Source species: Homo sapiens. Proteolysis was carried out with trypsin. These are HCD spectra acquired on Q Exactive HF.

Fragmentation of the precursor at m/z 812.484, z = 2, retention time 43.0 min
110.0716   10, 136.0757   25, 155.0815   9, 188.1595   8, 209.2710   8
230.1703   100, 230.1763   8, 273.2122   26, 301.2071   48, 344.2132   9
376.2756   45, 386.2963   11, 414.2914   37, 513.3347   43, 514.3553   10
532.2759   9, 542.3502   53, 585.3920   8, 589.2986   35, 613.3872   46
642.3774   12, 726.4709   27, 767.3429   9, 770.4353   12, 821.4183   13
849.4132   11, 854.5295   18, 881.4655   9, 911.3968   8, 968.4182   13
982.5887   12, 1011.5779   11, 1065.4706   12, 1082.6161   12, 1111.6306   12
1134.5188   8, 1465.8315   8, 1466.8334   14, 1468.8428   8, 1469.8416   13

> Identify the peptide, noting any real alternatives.
(+229.16)-ALQALQQEHK(+229.16)
Reliability: almost certain

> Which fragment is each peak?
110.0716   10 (H immonium), 136.0757   25 (n/a), 155.0815   9 (n/a), 188.1595   8 (n/a), 209.2710   8 (n/a)
230.1703   100 (intact tag), 230.1763   8 (n/a), 273.2122   26 (a1), 301.2071   48 (b1), 344.2132   9 (n/a)
376.2756   45 (y1), 386.2963   11 (a2), 414.2914   37 (b2), 513.3347   43 (y2), 514.3553   10 (a3)
532.2759   9 (n/a), 542.3502   53 (b3), 585.3920   8 (a4), 589.2986   35 (n/a), 613.3872   46 (b4)
642.3774   12 (y3), 726.4709   27 (b5), 767.3429   9 (n/a), 770.4353   12 (y4), 821.4183   13 (n/a)
849.4132   11 (n/a), 854.5295   18 (b6), 881.4655   9 (y5-NH3), 911.3968   8 (n/a), 968.4182   13 (n/a)
982.5887   12 (b7), 1011.5779   11 (y6), 1065.4706   12 (n/a), 1082.6161   12 (y7), 1111.6306   12 (b8)
1134.5188   8 (n/a), 1465.8315   8 (n/a), 1466.8334   14 (n/a), 1468.8428   8 (n/a), 1469.8416   13 (n/a)

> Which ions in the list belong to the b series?
b1, b2, b3, b4, b5, b6, b7 and b8.

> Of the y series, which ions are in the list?
y1, y2, y3, y4, y6 and y7.